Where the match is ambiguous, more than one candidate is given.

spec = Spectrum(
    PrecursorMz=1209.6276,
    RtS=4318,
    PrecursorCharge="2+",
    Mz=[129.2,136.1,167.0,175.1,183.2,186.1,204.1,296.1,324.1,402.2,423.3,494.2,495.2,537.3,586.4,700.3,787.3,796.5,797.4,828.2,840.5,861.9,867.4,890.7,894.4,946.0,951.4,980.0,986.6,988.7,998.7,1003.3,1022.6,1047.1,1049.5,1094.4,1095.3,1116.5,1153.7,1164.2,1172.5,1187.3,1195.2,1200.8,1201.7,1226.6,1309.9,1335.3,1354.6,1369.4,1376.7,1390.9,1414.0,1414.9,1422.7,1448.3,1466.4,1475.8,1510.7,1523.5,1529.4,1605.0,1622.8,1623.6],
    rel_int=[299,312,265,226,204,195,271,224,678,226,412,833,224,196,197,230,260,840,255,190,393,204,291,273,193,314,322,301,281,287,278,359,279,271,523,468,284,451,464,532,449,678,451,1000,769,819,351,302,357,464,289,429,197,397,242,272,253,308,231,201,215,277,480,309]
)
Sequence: HWVAPGGPYSSETPGVPSPIAALK [probable, 90%]
Calculated mass: 2417.2379 Da; Matched intensity: 31%; Precursor neutral mass: 2417.241 Da; Order not fixed by the main ion series: H1-W2, P5-T13, P14-G15, P17-I20, A21-K24
Peak labels: 402.2 (y4+) | 796.5 (y8+) | 1049.5 (y11+) | 998.7 (y21++) | 324.1 (b2+) | 423.3 (b3+) | 494.2 (b4+) | 1369.4 (b13+) | 1523.5 (b15+) | 1622.8 (b16+) | 129.2 (y1-H2O+) | 296.1 (a2+) | 1200.8 (p-H2O++) | 136.1 (Y immonium) | 495.2 (b4+ isotope) | 797.4 (y8+ isotope)

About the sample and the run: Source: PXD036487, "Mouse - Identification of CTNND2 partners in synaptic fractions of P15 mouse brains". The sample analysed here came from Mus musculus. Sample conditions: strain: Swiss; material: brain synaptic membrane fraction; time: postnatal day 15. Cleavage enzyme: trypsin. Tandem mass spectra were obtained on Orbitrap Fusion by means of HCD fragmentation. Fragment masses are of low resolution, good to about 0.5 m/z.